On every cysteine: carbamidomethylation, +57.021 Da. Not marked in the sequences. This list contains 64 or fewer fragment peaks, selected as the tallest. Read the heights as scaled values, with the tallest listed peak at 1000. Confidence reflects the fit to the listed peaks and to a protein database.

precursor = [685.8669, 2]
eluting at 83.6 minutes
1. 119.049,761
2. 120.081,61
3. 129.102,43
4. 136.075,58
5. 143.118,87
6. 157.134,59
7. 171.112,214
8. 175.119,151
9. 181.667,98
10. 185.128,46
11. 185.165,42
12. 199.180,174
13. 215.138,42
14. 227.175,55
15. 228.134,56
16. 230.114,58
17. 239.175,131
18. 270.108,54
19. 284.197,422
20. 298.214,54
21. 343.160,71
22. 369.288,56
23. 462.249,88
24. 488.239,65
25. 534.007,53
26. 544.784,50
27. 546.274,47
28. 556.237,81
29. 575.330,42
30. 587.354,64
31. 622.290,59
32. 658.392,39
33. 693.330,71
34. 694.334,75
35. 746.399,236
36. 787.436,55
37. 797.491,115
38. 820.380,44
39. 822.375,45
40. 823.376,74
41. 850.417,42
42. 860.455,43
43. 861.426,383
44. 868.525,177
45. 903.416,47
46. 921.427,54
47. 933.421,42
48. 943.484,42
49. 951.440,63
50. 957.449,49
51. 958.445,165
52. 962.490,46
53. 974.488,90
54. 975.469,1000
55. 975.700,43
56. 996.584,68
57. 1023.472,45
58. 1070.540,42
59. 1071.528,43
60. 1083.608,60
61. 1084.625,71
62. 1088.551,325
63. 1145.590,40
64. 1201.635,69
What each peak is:
175.119	y1+
270.108	b3-H2O+
556.237	b6-H2O+
587.354	y5+
797.491	y7+
868.525	y8+
996.584	y9+
1083.608	y10+
Match: ESASQALPGLLER
Reliability: 90%
Close rivals: none
Calculated monoisotopic mass: 1369.7201 Da
Matched intensity: 11%
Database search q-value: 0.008
Protein match: NAD-dependent protein deacylase (cobB, P9WGG3)
Species: Mycobacterium tuberculosis
Observed mass: 1369.719 Da

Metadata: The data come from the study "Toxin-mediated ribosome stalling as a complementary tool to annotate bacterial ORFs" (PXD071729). The biological source of the sample is Mycobacterium tuberculosis H37Rv. For digestion, trypsin was used. Measured on Orbitrap Eclipse.